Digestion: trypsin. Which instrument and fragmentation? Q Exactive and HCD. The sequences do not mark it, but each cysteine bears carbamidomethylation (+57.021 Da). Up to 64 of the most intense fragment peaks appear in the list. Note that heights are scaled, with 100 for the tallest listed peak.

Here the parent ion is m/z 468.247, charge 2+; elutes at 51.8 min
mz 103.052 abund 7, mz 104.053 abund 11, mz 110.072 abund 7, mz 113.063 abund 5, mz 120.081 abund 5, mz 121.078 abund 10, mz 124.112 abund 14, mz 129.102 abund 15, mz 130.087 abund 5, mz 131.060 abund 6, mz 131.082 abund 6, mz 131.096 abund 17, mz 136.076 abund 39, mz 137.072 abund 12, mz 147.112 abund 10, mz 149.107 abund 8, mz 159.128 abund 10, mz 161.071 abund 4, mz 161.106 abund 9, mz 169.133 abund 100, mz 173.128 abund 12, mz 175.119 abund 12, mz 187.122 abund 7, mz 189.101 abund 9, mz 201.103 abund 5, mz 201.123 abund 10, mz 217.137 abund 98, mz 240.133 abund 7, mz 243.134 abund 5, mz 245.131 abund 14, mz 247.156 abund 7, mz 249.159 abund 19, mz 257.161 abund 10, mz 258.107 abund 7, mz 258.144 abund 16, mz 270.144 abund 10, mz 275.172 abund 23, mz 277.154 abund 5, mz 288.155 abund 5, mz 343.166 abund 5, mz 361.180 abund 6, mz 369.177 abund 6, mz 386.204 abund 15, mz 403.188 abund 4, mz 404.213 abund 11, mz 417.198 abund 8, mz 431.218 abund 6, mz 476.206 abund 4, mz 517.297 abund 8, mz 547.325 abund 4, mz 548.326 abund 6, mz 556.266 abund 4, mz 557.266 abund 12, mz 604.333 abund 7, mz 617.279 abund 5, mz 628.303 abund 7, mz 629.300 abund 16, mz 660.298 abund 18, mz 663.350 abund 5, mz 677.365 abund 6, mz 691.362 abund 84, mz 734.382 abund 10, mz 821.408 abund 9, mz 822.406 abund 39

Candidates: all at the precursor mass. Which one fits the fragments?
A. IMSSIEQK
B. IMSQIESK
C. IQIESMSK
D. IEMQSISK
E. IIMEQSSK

Choice A (IMSSIEQK). The matched b and y ions number 8 for A, 5 for B, 2 for C, 3 for D and 2 for E.

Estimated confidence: 99%
Ion assignments: [(104.053, "M immonium"), (129.102, "y1-18"), (130.087, "y1-17"), (147.112, "y1"), (217.137, "a2"), (245.131, "b2"), (257.161, "y2-18"), (258.144, "y2-17"), (270.144, "internal SSI-18"), (275.172, "y2"), (288.155, "internal SSI"), (386.204, "y3-18"), (403.188, "y7-17(2+)"), (404.213, "y3"), (417.198, "internal SSIE"), (517.297, "y4"), (604.333, "y5"), (691.362, "y6"), (822.406, "y7")]